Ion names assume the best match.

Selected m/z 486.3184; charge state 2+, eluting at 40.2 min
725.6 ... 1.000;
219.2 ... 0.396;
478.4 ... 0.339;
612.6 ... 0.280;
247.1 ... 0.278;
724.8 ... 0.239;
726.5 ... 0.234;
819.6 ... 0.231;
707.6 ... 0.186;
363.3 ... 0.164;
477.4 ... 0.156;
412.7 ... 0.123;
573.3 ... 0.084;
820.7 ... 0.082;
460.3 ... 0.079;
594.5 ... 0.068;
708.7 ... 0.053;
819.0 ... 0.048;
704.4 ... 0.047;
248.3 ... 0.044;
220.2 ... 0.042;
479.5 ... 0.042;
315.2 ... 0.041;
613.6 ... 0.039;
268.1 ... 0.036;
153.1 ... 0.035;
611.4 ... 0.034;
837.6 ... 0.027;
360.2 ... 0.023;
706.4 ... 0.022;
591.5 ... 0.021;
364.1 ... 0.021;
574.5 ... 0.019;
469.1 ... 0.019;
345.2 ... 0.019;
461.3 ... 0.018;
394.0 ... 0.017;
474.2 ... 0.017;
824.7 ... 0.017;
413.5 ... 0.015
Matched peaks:
153.1 → y1 +K[Label:13C(6)]
268.1 → y2 +D
478.4 → y4 +PI
612.6 → y5 +K[Label:13C(6)]
725.6 → y6 +I
412.7 → y7²⁺ +V
247.1 → b2 +FV
360.2 → b3 +I
591.5 → b5 +K[Label:13C(6)]P
704.4 → b6 +I
819.6 → b7 +D
460.3 → y4-H2O
594.5 → y5-H2O
707.6 → y6-H2O
573.3 → b5-H2O
219.2 → a2
363.3 → y3-H2O or y6²⁺
479.5 → y4 isotope
613.6 → y5 isotope
726.5 → y6 isotope
820.7 → b7 isotope
Proposed sequence: FVIK[Label:13C(6)]PIDK[Label:13C(6)] (firm, 99%)
Precursor mass error: -3.3 ppm; Explained intensity: 81%; Observed mass: 970.622 Da; Order not fixed by the main ion series: none

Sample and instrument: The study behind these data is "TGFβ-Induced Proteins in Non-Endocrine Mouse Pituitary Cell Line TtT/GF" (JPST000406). Organism(s): Mus musculus. The study asks which proteins are induced by TGFβ in the mouse pituitary cell line TtT/GF, which has folliculostellate and pericyte-like properties. SILAC was used: vehicle-treated cells in light medium were mixed with heavy-labelled cells treated with TGFβ or with the TGFβ receptor I inhibitor SB431542, in three experiments, with fractionated samples measured twice. Sample conditions: strain: TtT/GF; material: cultured cells; silac mix: vehicle (light) and TGFβ (heavy); fraction: fraction 22. Protease used: trypsin. The measurements were made on LTQ Orbitrap. Fragments were measured at unit resolution, so match them within 0.5 m/z.